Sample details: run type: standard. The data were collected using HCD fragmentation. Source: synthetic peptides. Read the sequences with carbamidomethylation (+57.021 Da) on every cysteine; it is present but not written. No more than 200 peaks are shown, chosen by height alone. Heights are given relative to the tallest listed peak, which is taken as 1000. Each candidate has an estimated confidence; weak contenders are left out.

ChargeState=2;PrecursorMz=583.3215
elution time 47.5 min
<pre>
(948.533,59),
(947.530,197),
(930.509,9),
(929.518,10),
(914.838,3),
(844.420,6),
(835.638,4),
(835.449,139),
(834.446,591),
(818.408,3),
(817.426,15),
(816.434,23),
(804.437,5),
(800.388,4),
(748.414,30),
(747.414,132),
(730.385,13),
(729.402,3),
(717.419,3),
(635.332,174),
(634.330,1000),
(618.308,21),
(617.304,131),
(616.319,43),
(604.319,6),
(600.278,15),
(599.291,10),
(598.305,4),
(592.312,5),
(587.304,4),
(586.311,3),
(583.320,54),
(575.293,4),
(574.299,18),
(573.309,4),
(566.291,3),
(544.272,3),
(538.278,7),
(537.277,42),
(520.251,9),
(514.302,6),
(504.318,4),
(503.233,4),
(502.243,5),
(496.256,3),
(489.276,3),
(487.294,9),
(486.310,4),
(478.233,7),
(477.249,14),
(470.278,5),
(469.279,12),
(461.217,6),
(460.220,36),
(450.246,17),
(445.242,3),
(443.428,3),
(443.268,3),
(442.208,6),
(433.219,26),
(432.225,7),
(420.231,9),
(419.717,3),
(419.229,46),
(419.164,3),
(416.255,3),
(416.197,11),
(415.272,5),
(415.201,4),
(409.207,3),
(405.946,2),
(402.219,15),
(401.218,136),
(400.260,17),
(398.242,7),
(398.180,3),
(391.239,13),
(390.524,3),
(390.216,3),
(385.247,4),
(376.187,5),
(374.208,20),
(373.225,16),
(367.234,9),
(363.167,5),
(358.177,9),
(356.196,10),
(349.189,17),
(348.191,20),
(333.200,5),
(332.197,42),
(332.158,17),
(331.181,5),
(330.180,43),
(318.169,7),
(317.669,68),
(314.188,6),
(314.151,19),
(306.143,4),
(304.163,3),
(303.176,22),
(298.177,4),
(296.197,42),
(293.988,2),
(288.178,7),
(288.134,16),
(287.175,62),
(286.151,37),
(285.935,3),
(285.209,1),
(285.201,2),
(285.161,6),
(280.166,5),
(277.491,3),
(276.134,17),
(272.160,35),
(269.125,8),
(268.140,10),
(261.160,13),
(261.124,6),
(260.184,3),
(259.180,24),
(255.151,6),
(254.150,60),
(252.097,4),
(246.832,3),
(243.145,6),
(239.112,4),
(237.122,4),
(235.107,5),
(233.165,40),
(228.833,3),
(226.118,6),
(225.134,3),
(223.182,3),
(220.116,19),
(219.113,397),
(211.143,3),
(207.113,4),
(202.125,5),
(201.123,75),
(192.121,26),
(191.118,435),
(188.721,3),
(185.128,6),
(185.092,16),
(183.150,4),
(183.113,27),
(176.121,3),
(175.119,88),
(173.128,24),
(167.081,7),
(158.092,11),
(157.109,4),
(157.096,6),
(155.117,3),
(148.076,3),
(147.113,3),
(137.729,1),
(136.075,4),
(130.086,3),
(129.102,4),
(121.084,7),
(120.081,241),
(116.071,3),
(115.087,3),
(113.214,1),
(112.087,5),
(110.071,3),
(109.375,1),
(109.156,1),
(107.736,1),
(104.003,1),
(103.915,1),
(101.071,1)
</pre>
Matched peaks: 175.119 y1, 303.176 y2, 450.246 y3, 537.277 y4, 634.330 y5, 317.669 y5++, 747.414 y6, 374.208 y6++, 834.446 y7, 947.530 y8, 219.113 b2, 332.197 b3, 419.229 b4, 157.109 y1-H2O, 158.092 y1-NH3, 286.151 y2-NH3, 433.219 y3-NH3, 520.251 y4-NH3, 616.319 y5-H2O, 617.304 y5-NH3, 729.402 y6-H2O, 730.385 y6-NH3, 816.434 y7-H2O, 817.426 y7-NH3, 929.518 y8-H2O, 930.509 y8-NH3, 314.188 b3-H2O, 401.218 b4-H2O, 514.302 b5-H2O, 191.118 a2, 583.320 precursor++, 157.096 internal PS-CO, 167.081 internal PS-H2O, 173.128 internal IS-CO, 183.113 internal IS-H2O, 183.150 internal LP-CO, 185.092 internal PS, 201.123 internal IS, 207.113 internal SF-CO, 211.143 internal LP, 233.165 internal FI-CO, 235.107 internal SF, 261.160 internal FI, 276.134 internal FQ, 280.166 internal SLP-H2O, 298.177 internal SLP, 314.151 internal PSF-H2O, 330.180 internal FIS-H2O, 332.158 internal PSF, 348.191 internal FIS, 363.167 internal SFQ, 445.242 internal LPSF, 460.220 internal PSFQ, 101.071 imm Q, 112.087 imm R-NH3, 120.081 imm F, 121.084 imm F isotope, 176.121 y1 isotope, 192.121 a2 isotope, 202.125 internal IS isotope, 220.116 b2 isotope, 318.169 y5++ isotope, 331.181 internal FIS-H2O isotope, 333.200 b3 isotope, 402.219 b4-H2O isotope, 420.231 b4 isotope, 538.278 y4 isotope, 618.308 y5-NH3 isotope, 635.332 y5 isotope, 748.414 y6 isotope, 835.449 y7 isotope, 948.533 y8 isotope
Candidate: AFISLPSFQR
Estimated probability: 99%
Also possible: -
Mods: none | Precursor mass error: -0.6 ppm | Share of listed intensity explained: 87% | Neutral mass: 1164.628 Da